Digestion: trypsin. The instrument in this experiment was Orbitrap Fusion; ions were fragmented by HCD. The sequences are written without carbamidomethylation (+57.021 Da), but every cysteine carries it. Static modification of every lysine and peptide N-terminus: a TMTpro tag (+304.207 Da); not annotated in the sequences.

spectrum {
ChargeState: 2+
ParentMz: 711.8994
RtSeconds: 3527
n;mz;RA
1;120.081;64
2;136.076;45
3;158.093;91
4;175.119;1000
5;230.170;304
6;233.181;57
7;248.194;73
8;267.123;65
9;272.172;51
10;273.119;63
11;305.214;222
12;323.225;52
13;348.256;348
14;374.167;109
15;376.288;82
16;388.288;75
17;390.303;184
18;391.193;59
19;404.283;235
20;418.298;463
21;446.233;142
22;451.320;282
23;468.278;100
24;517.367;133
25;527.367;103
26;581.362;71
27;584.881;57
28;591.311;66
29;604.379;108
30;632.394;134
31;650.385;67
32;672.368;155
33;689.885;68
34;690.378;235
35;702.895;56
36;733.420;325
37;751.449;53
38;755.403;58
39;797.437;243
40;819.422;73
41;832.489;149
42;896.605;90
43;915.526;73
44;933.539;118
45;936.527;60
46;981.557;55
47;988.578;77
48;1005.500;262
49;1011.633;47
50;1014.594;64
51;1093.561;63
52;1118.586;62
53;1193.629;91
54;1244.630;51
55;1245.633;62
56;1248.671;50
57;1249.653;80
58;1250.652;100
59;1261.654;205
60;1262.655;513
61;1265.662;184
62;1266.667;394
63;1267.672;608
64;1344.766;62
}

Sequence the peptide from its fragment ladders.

Precursor: m/z 711.8994; charge: 2+; neutral mass: 1421.784 Da.

y series, read from the C-terminus, starting from water plus a proton (19.018):
y1 175.119: +156.101 = R
y3 391.193: +216.074 = a gap consistent with D + T, or E + S
y5 591.311: +200.118 = a gap consistent with L/I + S, or T + V
y6 690.378: +99.067 = V
y7 819.422: +129.044 = E
y8 1005.500: +186.078 = W
Step from the last y ion to MH+: 417.29 = L/I with the terminal +304.21

b-ion ladder, read starting at the N-terminus, from a single proton (1.007):
b1 418.298: +417.291 = L/I with the terminal +304.21
b2 604.379: +186.081 = W
b3 733.420: +129.041 = E
b4 832.489: +99.069 = V
b5 933.539: +101.050 = T
b(n) 1248.671: +315.132 = a gap consistent with E + W
The last b ion falls 156.11 short of MH+ minus water, which corresponds to R

Between the cleavages of b 933.539 and y 391.193, by the precursor mass: 99.07 = V

These steps get as far as LWEVTV{216.074}R, leaving the gaps open. Leu and Ile weigh the same, so both are written L.

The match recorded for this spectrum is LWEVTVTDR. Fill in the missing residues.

- TD: calculated 216.075, observed 216.074
Total: 1421.784 Da calculated, 1421.784 Da from the precursor.

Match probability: 99%
Labelled peaks:
| m/z | ion |
|---|---|
| 175.119 | y1 +R |
| 391.193 | y3 +TD |
| 591.311 | y5 +TV |
| 690.378 | y6 +V |
| 819.422 | y7 +E |
| 1005.500 | y8 +W |
| 418.298 | b1 +L |
| 604.379 | b2 +W |
| 733.420 | b3 +E |
| 832.489 | b4 +V |
| 933.539 | b5 +T |
| 1248.671 | b8 +VTD |
| 158.093 | y1-NH3 |
| 273.119 | y2-NH3 |
| 374.167 | y3-NH3 |
| 672.368 | y6-H2O |
| 915.526 | b5-H2O |
| 1014.594 | b6-H2O |
| 390.303 | a1 |
| 702.895 | parent-H2O 2+ |
| 305.214 | tag ion |